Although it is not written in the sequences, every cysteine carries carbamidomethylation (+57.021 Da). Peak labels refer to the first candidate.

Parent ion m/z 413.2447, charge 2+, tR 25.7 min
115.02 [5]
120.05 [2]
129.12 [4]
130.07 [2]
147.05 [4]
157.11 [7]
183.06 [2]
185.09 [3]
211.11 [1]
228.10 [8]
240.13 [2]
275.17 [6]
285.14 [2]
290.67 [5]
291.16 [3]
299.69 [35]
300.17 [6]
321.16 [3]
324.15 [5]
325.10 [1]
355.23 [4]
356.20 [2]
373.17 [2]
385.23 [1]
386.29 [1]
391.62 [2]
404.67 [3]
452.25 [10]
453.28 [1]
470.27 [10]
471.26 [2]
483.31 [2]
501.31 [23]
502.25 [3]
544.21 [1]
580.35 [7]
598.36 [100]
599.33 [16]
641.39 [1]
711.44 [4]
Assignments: 129.12 is y1-H2O | 147.05 is y1 | 228.10 is b2 | 275.17 is y2 | 299.69 is y5++ | 483.31 is y4-H2O | 501.31 is y4 | 502.25 is y4 isotope | 580.35 is y5-H2O | 598.36 is y5 | 599.33 is y5 isotope
Peptide matches: {"KVPPEQK": "99%"}
Mods: none; Chemical formula: C37H64N10O11; Error: -0.9 ppm; Matched intensity: 69%; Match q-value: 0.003; Source protein: RNA-binding protein 28 (RBM28, Q9NW13); Taxon: Homo sapiens; Peptide ends: one end was not made by the enzyme

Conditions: The material is from Homo sapiens. Enzyme: trypsin. Instrument: Orbitrap Fusion Lumos (fragmentation by HCD). Fragment masses are of low resolution, good to about 0.5 m/z.